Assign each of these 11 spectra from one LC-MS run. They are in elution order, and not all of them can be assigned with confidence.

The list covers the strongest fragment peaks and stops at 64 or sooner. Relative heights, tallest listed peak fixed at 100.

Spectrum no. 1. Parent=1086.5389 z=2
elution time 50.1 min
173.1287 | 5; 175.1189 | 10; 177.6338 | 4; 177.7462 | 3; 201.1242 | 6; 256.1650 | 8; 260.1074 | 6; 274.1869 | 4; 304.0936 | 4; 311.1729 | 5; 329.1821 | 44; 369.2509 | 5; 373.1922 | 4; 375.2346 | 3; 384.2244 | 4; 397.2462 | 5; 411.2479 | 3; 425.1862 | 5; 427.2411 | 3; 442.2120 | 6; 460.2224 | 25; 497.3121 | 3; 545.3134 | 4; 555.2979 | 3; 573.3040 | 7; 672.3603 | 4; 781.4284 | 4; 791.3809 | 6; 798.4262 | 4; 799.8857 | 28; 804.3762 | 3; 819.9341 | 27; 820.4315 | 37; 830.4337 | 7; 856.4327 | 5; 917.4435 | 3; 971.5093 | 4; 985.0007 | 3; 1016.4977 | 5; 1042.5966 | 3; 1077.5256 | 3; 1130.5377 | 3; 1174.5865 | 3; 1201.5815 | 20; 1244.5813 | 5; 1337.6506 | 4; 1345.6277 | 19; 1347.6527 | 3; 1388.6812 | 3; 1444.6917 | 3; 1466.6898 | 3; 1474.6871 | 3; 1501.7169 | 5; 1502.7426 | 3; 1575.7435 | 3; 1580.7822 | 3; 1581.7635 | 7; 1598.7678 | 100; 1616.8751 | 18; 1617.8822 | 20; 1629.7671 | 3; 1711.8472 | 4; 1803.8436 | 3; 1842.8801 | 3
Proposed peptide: SLQMLPGVTNNGEGTGGFHVR picked at isotope +1, probability 99%
Elemental formula: C92H147N29O30S | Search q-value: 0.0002 | Order not fixed by the main ion series: S1-L2, G12-E13, G14-T15, G16-F18
Fragment matches: {"173.1287": "a_2", "175.1189": "y_1", "201.1242": "b_2", "260.1074": "internal QM", "274.1869": "y_2", "311.1729": "b_3-H2O", "329.1821": "b_3", "373.1922": "internal LQM", "411.2479": "y_3", "442.2120": "b_4-H2O", "460.2224": "b_4", "545.3134": "a_5", "555.2979": "b_5-H2O", "573.3040": "b_5", "672.3603": "y_6", "791.3809": "y_16-NH3++", "799.8857": "y_16++", "830.4337": "y_8", "856.4327": "y_17++", "1016.4977": "y_10", "1077.5256": "prec-NH3++", "1130.5377": "y_11", "1244.5813": "y_12", "1345.6277": "y_13", "1444.6917": "y_14", "1501.7169": "y_15", "1580.7822": "y_16-H2O", "1581.7635": "y_16-NH3", "1598.7678": "y_16", "1711.8472": "y_17", "1842.8801": "y_18"}

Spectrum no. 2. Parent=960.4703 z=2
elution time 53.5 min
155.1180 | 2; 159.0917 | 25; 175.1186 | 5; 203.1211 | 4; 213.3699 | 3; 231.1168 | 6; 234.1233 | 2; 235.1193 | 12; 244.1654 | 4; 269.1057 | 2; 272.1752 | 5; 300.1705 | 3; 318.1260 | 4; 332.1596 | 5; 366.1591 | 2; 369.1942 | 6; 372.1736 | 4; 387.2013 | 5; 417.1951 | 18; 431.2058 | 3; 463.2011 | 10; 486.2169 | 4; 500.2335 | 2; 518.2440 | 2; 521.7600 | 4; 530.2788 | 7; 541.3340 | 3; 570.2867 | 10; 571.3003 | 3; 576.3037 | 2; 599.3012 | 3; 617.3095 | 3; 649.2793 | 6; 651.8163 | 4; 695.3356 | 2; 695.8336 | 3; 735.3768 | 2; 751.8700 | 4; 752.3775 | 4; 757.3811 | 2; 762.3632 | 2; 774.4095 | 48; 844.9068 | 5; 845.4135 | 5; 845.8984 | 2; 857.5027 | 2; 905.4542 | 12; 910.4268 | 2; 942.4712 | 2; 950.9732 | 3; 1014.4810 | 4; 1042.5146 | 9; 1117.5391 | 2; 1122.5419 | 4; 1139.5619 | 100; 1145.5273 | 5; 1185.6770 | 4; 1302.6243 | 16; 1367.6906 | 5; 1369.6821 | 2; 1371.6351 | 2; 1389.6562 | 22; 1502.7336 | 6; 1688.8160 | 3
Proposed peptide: VMWLSYPHMPTGATATR picked at isotope +1, probability 99%
Elemental formula: C86H131N23O23S2 | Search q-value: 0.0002 | Order not fixed by the main ion series: P10-T11, G12-T16
Fragment matches: {"159.0917": "Imm-W", "175.1186": "y_1", "203.1211": "a_2", "231.1168": "b_2", "235.1193": "internal PH", "269.1057": "internal HM", "272.1752": "internal WL-CO", "300.1705": "internal WL", "318.1260": "internal MW", "366.1591": "internal PHM", "369.1942": "internal WLS-H2O", "387.2013": "internal WLS", "417.1951": "b_3", "518.2440": "internal MWLS", "521.7600": "y_10++", "530.2788": "b_4", "570.2867": "y_11++", "576.3037": "y_6", "599.3012": "b_5-H2O", "617.3095": "b_5", "651.8163": "y_12++", "695.3356": "y_13++", "695.8336": "y_13++ isotope", "751.8700": "y_14++", "752.3775": "y_14++ isotope", "757.3811": "y_8-NH3", "762.3632": "b_6-H2O", "774.4095": "y_8", "844.9068": "y_15++", "845.4135": "y_15++ isotope", "905.4542": "y_9", "910.4268": "y_16++", "950.9732": "prec-H2O++", "1014.4810": "b_8", "1042.5146": "y_10", "1122.5419": "y_11-NH3", "1139.5619": "y_11", "1145.5273": "b_9", "1302.6243": "y_12", "1371.6351": "y_13-H2O", "1389.6562": "y_13", "1502.7336": "y_14", "1688.8160": "y_15"}

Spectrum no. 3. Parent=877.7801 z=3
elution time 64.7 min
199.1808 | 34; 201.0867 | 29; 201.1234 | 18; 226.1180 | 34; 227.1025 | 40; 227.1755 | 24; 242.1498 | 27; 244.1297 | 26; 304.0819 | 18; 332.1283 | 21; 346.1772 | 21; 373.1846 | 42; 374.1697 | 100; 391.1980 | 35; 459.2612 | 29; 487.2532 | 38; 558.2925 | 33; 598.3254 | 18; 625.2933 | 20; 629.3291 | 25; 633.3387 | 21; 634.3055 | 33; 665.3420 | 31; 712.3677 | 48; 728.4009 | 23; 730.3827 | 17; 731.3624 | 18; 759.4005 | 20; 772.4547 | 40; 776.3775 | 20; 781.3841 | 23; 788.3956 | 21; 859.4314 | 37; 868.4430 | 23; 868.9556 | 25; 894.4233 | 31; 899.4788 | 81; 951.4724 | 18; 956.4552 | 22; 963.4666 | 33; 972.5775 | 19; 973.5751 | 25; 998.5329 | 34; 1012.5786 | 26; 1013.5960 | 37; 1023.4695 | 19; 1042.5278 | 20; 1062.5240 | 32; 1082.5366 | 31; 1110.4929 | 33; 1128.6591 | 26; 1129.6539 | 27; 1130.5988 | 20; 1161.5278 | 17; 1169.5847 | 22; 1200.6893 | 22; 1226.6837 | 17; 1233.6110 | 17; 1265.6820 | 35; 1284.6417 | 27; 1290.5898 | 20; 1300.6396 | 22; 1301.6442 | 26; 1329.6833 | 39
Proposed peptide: EAMVNLITHYQPGIVGM(ox)QEVLDR picked at isotope +2, probability 60%; another sequence or form, probability 40%
Fragment matches: {"201.0867": "b_2", "332.1283": "b_3", "665.3420": "y_12++", "759.4005": "y_6", "963.4666": "y_8", "998.5329": "y_9-CH4SO", "1062.5240": "y_9", "1265.6820": "y_12-CH4SO", "1300.6396": "b_11", "1301.6442": "b_11 isotope", "1329.6833": "y_12"}

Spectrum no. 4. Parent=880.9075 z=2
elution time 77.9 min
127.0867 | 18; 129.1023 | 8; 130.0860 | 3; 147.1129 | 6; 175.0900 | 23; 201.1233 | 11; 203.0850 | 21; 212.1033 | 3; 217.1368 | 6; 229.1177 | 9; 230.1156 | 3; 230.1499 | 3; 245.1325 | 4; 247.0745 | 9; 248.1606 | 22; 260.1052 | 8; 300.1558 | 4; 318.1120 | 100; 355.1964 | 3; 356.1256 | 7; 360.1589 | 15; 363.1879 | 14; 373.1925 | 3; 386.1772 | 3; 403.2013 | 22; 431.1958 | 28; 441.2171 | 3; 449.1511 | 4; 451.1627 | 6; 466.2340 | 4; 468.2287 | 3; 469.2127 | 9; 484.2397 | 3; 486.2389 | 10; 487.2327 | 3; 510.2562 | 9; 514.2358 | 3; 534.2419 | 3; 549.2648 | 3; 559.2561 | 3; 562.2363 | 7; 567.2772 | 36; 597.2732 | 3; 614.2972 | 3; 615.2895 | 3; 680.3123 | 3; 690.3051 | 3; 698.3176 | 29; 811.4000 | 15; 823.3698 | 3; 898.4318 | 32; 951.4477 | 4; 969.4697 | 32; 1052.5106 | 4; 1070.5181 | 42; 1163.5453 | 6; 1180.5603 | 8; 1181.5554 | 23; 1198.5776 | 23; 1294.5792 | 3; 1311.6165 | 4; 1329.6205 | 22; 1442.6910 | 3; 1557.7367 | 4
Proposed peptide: AMDLMQTASLMGFDTK picked at isotope +1, probability 99%
Elemental formula: C74H122N18O25S3 | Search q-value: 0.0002 | Order not fixed by the main ion series: A1-M2
Fragment matches: {"129.1023": "y_1-H2O", "130.0860": "y_1-NH3", "147.1129": "y_1", "175.0900": "a_2", "201.1233": "internal SL", "203.0850": "b_2", "212.1033": "internal QT-H2O", "217.1368": "internal LM-CO", "229.1177": "internal DL", "230.1156": "internal QT", "230.1499": "y_2-H2O", "245.1325": "internal LM", "247.0745": "internal MD", "248.1606": "y_2", "260.1052": "internal MQ", "318.1120": "b_3", "360.1589": "internal MDL", "363.1879": "y_3", "373.1925": "internal LMQ", "403.2013": "a_4", "431.1958": "b_4", "451.1627": "internal MGFD", "510.2562": "y_4", "534.2419": "a_5", "549.2648": "y_5-H2O", "562.2363": "b_5", "567.2772": "y_5", "680.3123": "y_6-H2O", "698.3176": "y_6", "811.4000": "y_7", "898.4318": "y_8", "969.4697": "y_9", "1052.5106": "y_10-H2O", "1070.5181": "y_10", "1180.5603": "y_11-H2O", "1181.5554": "y_11-NH3", "1198.5776": "y_11", "1311.6165": "y_12-H2O", "1329.6205": "y_12", "1442.6910": "y_13", "1557.7367": "y_14"}

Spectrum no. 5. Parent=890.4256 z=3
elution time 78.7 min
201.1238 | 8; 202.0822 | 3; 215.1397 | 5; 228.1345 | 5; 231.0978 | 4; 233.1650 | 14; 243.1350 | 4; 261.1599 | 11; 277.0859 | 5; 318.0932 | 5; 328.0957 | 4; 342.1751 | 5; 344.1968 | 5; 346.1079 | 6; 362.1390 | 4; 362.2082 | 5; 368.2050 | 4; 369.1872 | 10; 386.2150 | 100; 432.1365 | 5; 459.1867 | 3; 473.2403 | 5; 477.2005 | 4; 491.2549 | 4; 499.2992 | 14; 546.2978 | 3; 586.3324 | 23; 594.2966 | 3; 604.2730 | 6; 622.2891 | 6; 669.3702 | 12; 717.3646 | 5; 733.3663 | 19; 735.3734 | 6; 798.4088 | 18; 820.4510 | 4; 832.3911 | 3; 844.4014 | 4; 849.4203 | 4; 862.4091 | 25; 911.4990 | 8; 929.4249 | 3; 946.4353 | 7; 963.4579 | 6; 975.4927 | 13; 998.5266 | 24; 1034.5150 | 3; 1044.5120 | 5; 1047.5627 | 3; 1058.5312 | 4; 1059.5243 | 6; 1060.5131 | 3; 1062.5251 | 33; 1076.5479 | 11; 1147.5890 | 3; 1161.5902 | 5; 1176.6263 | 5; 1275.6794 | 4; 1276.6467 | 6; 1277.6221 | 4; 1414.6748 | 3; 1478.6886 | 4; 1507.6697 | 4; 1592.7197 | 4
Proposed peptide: FLTEMLNNLNSDDVSLEM(ox)SLPNR picked at isotope +1, probability 99%
Elemental formula: C112H182N30O41S2 | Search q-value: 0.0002 | Order not fixed by the main ion series: F1-L2, P21-R23
Fragment matches: {"201.1238": "internal SL", "202.0822": "internal NS", "215.1397": "internal LT", "228.1345": "internal LN", "231.0978": "internal TE", "233.1650": "a_2", "243.1350": "internal LE", "261.1599": "b_2", "277.0859": "internal EM(ox)", "318.0932": "internal SDD", "342.1751": "internal LNN", "344.1968": "b_3-H2O", "362.1390": "internal TEM", "362.2082": "b_3", "368.2050": "y_3-H2O", "369.1872": "y_3-NH3", "386.2150": "y_3", "432.1365": "internal NSDD", "473.2403": "b_4-H2O", "477.2005": "internal SLEM(ox)", "491.2549": "b_4", "499.2992": "y_4", "586.3324": "y_5", "594.2966": "a_5", "604.2730": "b_5-H2O", "622.2891": "b_5", "669.3702": "y_6-CH4SO", "717.3646": "b_6-H2O", "733.3663": "y_6", "735.3734": "b_6", "798.4088": "y_7-CH4SO", "832.3911": "b_7-NH3", "844.4014": "y_7-H2O", "849.4203": "b_7", "862.4091": "y_7", "911.4990": "y_8-CH4SO", "946.4353": "b_8-NH3", "963.4579": "b_8", "975.4927": "y_8", "998.5266": "y_9-CH4SO", "1044.5120": "y_9-H2O", "1058.5312": "b_9-H2O", "1059.5243": "b_9-NH3", "1062.5251": "y_9", "1076.5479": "b_9", "1161.5902": "y_10", "1277.6221": "b_11", "1414.6748": "y_13-CH4SO", "1478.6886": "y_13", "1507.6697": "b_13", "1592.7197": "y_14"}

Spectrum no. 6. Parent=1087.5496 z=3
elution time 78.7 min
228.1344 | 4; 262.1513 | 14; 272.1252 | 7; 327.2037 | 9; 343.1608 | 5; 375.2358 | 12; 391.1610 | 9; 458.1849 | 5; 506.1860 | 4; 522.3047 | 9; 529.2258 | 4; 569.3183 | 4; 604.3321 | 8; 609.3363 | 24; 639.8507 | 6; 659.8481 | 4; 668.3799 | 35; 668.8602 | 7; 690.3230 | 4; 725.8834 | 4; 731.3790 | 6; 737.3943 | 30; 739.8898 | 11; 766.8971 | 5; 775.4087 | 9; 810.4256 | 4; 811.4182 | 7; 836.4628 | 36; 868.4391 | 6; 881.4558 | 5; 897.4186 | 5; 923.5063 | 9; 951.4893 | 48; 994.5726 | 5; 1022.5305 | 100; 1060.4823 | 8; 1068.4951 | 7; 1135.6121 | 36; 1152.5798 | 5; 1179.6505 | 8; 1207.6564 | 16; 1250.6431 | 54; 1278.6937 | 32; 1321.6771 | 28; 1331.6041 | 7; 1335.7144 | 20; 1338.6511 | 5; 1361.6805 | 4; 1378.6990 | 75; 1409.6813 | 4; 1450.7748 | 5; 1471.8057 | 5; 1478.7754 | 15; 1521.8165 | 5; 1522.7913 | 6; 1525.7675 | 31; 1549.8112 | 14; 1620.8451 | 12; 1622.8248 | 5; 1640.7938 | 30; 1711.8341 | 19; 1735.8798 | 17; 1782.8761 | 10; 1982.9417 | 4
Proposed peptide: VNLANRPGTVNAAGE(me)AADFGADIADVQSFLSR, probability 90%
Elemental formula: C140H222N42O48 | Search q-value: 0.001 | Order not fixed by the main ion series: V1-L3, A4-R6, P7-T9, V10-A12, S31-R32
Fragment matches: {"228.1344": "internal NL", "262.1513": "y_2", "272.1252": "internal AGE(me)", "327.2037": "b_3", "343.1608": "internal DVQ", "375.2358": "y_3", "391.1610": "internal ADFG", "522.3047": "y_4", "604.3321": "b_12++", "609.3363": "y_5", "639.8507": "b_13++", "659.8481": "b_14-NH3++", "668.3799": "b_6", "731.3790": "b_15-NH3++", "737.3943": "y_6", "739.8898": "b_15++", "766.8971": "b_16-NH3++", "775.4087": "b_16++", "836.4628": "y_7", "868.4391": "b_18++", "923.5063": "b_9", "951.4893": "y_8", "1022.5305": "y_9", "1135.6121": "y_10", "1207.6564": "b_12", "1250.6431": "y_11", "1278.6937": "b_13", "1321.6771": "y_12", "1335.7144": "b_14", "1361.6805": "y_13-NH3", "1378.6990": "y_13", "1450.7748": "a_15", "1478.7754": "b_15", "1521.8165": "a_16", "1525.7675": "y_14", "1549.8112": "b_16", "1620.8451": "b_17", "1640.7938": "y_15", "1711.8341": "y_16", "1735.8798": "b_18", "1782.8761": "y_17", "1982.9417": "y_19"}

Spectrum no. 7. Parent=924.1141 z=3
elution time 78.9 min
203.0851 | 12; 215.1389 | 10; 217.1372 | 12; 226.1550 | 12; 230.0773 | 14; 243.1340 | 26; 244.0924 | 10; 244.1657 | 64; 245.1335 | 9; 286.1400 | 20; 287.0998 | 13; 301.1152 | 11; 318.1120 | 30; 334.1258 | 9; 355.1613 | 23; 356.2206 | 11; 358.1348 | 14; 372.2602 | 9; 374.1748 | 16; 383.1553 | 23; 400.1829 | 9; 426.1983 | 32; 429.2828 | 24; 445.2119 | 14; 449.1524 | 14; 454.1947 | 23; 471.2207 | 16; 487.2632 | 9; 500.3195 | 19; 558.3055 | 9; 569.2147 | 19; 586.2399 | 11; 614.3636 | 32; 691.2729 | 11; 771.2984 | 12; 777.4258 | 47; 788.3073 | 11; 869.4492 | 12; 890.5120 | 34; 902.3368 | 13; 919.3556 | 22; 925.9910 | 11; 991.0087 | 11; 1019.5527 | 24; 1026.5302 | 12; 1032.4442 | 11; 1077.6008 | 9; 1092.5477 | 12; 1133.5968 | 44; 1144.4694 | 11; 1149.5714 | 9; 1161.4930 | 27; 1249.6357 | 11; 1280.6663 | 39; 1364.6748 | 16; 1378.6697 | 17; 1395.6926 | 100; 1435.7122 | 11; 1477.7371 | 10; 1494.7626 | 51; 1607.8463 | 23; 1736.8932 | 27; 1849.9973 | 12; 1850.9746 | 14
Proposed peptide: LGDNADMAMIELVDFNELYNAGKPK picked at isotope +2, probability 98%
Elemental formula: C121H190N30O40S2 | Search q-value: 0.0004 | Order not fixed by the main ion series: L1-D3, D6-M7, M9-I10, P24-K25
Fragment matches: {"203.0851": "internal MA", "215.1389": "internal IE-CO", "217.1372": "internal MI-CO", "226.1550": "y_2-H2O", "230.0773": "internal DN", "243.1340": "internal IE", "244.0924": "internal NE", "244.1657": "y_2", "245.1335": "internal MI", "286.1400": "b_3", "287.0998": "internal GDN", "301.1152": "internal DNA", "318.1120": "internal ADM", "334.1258": "internal MAM", "356.2206": "internal IEL", "358.1348": "internal GDNA", "372.2602": "y_3", "374.1748": "internal MIE", "383.1553": "b_4-NH3", "400.1829": "b_4", "429.2828": "y_4", "445.2119": "internal AMIE", "449.1524": "internal DMAM", "454.1947": "b_5-NH3", "471.2207": "b_5", "487.2632": "internal MIEL", "500.3195": "y_5", "614.3636": "y_6", "771.2984": "b_8-NH3", "777.4258": "y_7", "890.5120": "y_8", "902.3368": "b_9-NH3", "991.0087": "y_17++", "1019.5527": "y_9", "1026.5302": "y_18++", "1032.4442": "b_10", "1133.5968": "y_10", "1144.4694": "b_11-NH3", "1149.5714": "y_20++", "1161.4930": "b_11", "1280.6663": "y_11", "1378.6697": "y_12-NH3", "1395.6926": "y_12", "1477.7371": "y_13-NH3", "1494.7626": "y_13", "1607.8463": "y_14", "1736.8932": "y_15"}

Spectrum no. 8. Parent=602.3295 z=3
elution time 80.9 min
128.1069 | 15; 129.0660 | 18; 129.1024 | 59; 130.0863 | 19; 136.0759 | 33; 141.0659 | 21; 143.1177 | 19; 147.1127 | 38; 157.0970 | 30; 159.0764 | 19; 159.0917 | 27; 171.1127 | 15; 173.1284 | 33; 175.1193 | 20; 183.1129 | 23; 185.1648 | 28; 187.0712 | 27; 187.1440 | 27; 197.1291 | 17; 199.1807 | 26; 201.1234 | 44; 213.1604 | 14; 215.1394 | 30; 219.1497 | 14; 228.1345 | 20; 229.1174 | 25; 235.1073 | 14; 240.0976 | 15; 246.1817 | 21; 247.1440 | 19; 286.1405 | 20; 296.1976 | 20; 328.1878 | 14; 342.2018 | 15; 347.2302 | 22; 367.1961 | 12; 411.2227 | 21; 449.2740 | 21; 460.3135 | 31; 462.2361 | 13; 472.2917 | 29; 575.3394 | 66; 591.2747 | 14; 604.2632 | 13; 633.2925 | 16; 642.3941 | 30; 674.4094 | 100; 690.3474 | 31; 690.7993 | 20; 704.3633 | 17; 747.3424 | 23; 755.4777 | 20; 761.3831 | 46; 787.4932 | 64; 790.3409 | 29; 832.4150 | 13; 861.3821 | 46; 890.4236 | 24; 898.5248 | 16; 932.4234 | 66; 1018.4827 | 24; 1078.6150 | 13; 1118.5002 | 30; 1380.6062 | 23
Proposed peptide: ADLKDFAEQLVN(deam)LTVK, probability 99%
Elemental formula: C81H133N19O27 | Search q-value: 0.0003 | Order not fixed by the main ion series: A1-D2, L3-F6
Fragment matches: {"129.1024": "y_1-H2O", "130.0863": "y_1-NH3", "147.1127": "y_1", "159.0764": "a_2", "187.0712": "b_2", "246.1817": "y_2", "328.1878": "internal LVN(deam)", "347.2302": "y_3", "411.2227": "b_4-NH3", "449.2740": "y_8-H2O++", "460.3135": "y_4", "462.2361": "internal KDFA", "575.3394": "y_5", "674.4094": "y_6", "690.3474": "b_6", "761.3831": "b_7", "787.4932": "y_7", "890.4236": "b_8", "898.5248": "y_8-NH3", "1018.4827": "b_9"}

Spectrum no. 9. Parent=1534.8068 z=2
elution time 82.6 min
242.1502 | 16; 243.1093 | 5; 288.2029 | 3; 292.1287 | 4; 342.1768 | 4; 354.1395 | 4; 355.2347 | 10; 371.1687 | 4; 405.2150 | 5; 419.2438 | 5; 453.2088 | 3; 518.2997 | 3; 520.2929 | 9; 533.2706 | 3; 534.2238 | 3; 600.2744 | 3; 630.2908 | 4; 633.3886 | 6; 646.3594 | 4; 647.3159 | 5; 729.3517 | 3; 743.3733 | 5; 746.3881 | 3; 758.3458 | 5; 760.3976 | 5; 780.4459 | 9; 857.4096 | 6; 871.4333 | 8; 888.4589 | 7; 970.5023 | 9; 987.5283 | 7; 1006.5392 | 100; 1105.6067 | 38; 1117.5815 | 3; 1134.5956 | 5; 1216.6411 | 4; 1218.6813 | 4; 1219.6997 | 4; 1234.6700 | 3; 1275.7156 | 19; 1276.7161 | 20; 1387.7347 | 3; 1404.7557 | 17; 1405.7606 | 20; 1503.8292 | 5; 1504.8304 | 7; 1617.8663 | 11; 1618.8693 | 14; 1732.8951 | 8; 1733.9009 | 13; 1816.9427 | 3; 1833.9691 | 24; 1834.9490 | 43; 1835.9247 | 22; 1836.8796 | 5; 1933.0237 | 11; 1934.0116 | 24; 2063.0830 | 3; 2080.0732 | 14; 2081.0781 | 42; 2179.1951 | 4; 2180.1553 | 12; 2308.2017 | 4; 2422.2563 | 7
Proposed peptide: IQLYQNQVFVTDN(deam)VEGIVPEFLTMLR picked at isotope +1, probability 75%; IQLYQNQVFVTDNVEGIVPEFLTMLR picked at isotope +2, probability 15%
Fragment matches, taking the likeliest candidate: {"242.1502": "b_2", "243.1093": "internal QN", "288.2029": "y_2", "292.1287": "internal YQ", "342.1768": "internal NQV", "355.2347": "b_3", "371.1687": "internal QNQ", "405.2150": "internal QLY", "419.2438": "y_3", "518.2997": "b_4", "520.2929": "y_4", "533.2706": "internal QLYQ", "646.3594": "b_5", "743.3733": "b_6-NH3", "760.3976": "b_6", "780.4459": "y_6", "871.4333": "b_7-NH3", "888.4589": "b_7", "970.5023": "b_8-NH3", "987.5283": "b_8", "1006.5392": "y_8", "1105.6067": "y_9", "1117.5815": "b_9-NH3", "1134.5956": "b_9", "1216.6411": "b_10-NH3", "1218.6813": "y_10", "1275.7156": "y_11", "1276.7161": "y_11 isotope", "1387.7347": "y_12-NH3", "1404.7557": "y_12", "1405.7606": "y_12 isotope", "1503.8292": "y_13", "1504.8304": "y_13 isotope", "1618.8693": "y_14", "1733.9009": "y_15", "1816.9427": "y_16-H2O", "1834.9490": "y_16", "1934.0116": "y_17", "2063.0830": "y_18-H2O", "2081.0781": "y_18", "2180.1553": "y_19", "2308.2017": "y_20", "2422.2563": "y_21"}

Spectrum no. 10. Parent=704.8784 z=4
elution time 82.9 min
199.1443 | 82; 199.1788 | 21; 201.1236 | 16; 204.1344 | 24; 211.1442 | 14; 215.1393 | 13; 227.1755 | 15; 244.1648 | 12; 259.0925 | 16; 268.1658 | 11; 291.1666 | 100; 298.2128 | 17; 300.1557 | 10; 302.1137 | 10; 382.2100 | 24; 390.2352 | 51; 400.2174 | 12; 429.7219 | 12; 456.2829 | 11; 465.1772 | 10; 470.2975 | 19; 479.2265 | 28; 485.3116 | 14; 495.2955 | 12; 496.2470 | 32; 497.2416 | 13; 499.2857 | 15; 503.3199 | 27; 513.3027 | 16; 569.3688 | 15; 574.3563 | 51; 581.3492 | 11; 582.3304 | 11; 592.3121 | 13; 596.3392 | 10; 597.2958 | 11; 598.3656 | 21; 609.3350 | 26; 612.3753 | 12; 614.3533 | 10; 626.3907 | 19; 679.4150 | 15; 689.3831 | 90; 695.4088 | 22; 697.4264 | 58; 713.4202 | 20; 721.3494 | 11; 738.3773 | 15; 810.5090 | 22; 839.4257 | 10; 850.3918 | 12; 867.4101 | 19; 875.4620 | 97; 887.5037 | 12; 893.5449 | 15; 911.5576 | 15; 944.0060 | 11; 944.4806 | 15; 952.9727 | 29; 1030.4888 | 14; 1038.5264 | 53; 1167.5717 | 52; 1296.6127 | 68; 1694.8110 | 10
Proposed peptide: VVVTGLGALTPIGNNIEEYWDALVSGK picked at isotope +1, probability 99%
Elemental formula: C128H203N31O40 | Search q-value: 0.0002 | Order not fixed by the main ion series: T4-G5, P11-I12, G13-I16, G26-K27
Fragment matches: {"199.1443": "b_2", "201.1236": "internal VT", "204.1344": "y_2", "211.1442": "internal PI", "215.1393": "internal LT", "259.0925": "internal EE", "268.1658": "internal PIG", "291.1666": "y_3", "298.2128": "b_3", "300.1557": "internal DAL", "302.1137": "internal WD", "382.2100": "internal PIGN", "390.2352": "y_4", "429.7219": "y_8-NH3++", "456.2829": "b_5", "465.1772": "internal YWD", "485.3116": "y_5-H2O", "503.3199": "y_5", "569.3688": "b_6", "574.3563": "y_6", "609.3350": "internal PIGNNI", "626.3907": "b_7", "679.4150": "b_8-H2O", "689.3831": "y_7", "697.4264": "b_8", "810.5090": "b_9", "875.4620": "y_8", "893.5449": "b_10-H2O", "911.5576": "b_10", "952.9727": "y_17++", "1038.5264": "y_9", "1167.5717": "y_10", "1296.6127": "y_11", "1694.8110": "y_15"}

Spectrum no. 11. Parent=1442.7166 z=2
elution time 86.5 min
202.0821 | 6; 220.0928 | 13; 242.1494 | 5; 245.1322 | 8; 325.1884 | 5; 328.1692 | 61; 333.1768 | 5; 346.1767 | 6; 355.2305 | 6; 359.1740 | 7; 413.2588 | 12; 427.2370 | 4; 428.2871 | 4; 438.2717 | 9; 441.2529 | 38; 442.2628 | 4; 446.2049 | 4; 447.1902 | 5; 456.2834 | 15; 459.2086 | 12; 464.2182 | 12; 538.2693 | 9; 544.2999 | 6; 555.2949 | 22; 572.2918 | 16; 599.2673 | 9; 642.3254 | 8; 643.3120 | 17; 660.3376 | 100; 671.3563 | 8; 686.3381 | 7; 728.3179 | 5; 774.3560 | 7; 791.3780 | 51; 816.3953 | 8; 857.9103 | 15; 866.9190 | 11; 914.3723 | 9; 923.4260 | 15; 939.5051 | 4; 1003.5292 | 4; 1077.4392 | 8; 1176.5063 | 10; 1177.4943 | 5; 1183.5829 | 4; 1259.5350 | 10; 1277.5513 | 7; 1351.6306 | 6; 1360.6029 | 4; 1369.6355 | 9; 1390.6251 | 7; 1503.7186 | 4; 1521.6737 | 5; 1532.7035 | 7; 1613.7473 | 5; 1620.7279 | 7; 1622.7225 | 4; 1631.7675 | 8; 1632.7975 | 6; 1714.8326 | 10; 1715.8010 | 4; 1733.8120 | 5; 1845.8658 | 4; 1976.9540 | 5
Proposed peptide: AGILTPTDGLDEGEYVTM(ox)LVMPVMLNS picked at isotope +2, probability 90%
Elemental formula: C125H204N28O43S3 | Order not fixed by the main ion series: A1-I3, P6-L10, D11-E12, G13-E14, T17-M18, L19-V20, P22-V23, N26-S27
Fragment matches: {"202.0821": "y_2-H2O", "220.0928": "y_2", "242.1494": "b_3", "245.1322": "internal ML", "328.1692": "internal VMP", "333.1768": "y_3", "355.2305": "b_4", "359.1740": "internal MLN", "427.2370": "internal VMPV", "428.2871": "a_5", "438.2717": "b_5-H2O", "441.2529": "internal LVMP", "446.2049": "y_4-H2O", "447.1902": "y_4-NH3", "456.2834": "b_5", "459.2086": "internal MPVM", "464.2182": "y_4", "555.2949": "internal PVMLN", "599.2673": "internal PTDGLD", "642.3254": "y_6-H2O", "643.3120": "y_6-NH3", "660.3376": "y_6", "774.3560": "y_7-NH3", "791.3780": "y_7", "939.5051": "b_10", "1003.5292": "y_9", "1183.5829": "b_12", "1351.6306": "b_14-H2O", "1369.6355": "b_14", "1532.7035": "b_15", "1613.7473": "b_16-H2O", "1631.7675": "b_16", "1714.8326": "b_17-H2O"}

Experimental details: The material is from Maribacter sp. MAR_2009_72. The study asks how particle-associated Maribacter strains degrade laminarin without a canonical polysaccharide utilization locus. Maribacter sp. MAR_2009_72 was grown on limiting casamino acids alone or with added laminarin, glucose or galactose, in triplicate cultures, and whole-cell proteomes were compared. Sample conditions: strain: MAR_2009_72 (DSM 29384); material: cells; medium: HaHa_100V with 0.3 g/L casamino acids; treatment: galactose; dose: 2 g/L; time: harvest at OD600 0.25. The proteins had been digested by trypsin. Instrument = Q Exactive HF; fragmentation = HCD.